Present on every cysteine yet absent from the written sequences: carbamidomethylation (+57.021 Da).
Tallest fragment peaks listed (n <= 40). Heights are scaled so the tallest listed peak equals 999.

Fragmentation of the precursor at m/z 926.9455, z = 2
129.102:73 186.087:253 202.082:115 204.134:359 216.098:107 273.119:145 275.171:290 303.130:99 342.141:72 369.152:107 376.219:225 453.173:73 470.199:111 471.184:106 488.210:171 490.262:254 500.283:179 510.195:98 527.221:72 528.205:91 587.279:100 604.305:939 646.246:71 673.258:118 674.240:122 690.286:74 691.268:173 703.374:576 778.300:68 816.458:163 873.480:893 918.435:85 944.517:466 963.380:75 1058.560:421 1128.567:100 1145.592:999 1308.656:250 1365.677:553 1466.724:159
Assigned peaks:
204.134: y2 +GK
275.171: y3 +A
376.219: y4 +T
490.262: y5 +N
604.305: y6 +N
703.374: y7 +V
816.458: y8 +L
873.480: y9 +G
944.517: y10 +A
1058.560: y11 +N
1145.592: y12 +S
1308.656: y13 +Y
1365.677: y14 +G
1466.724: y15 +T
186.087: b2 +AN
273.119: b3 +S
488.210: b5 +NT
129.102: y1-18
587.279: y6-17
1128.567: y12-17
369.152: b4-18
470.199: b5-18
471.184: b5-17
527.221: b6-18
528.205: b6-17
690.286: b7-18
691.268: b7-17
778.300: b8-17
963.380: b10-17
918.435: precursor-17^2
202.082: int. NS
216.098: int. NT
303.130: int. SNT
First choice: ANSNTGYSNAGLVNNTAGK
Reliability: 99%
Mass error: +2.9 ppm | Matched intensity: 92% | Bond coverage: 16 of 18 | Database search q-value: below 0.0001 | Source protein: Ribonucleotide reductase of class III (Anaerobic), large subunit (nrdD, A0AA86AIQ1) | Protein's organism: Sulfurospirillum multivorans

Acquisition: Species listed for the study: Sulfurospirillum multivorans and Sulfurospirillum cavolei NBRC 109482. Experimental condition: material: cells; extract: crude extract, short SDS gel cleanup. The enzyme used for digestion was trypsin. The fragmentation method was HCD, and the measurements were made on Orbitrap Fusion.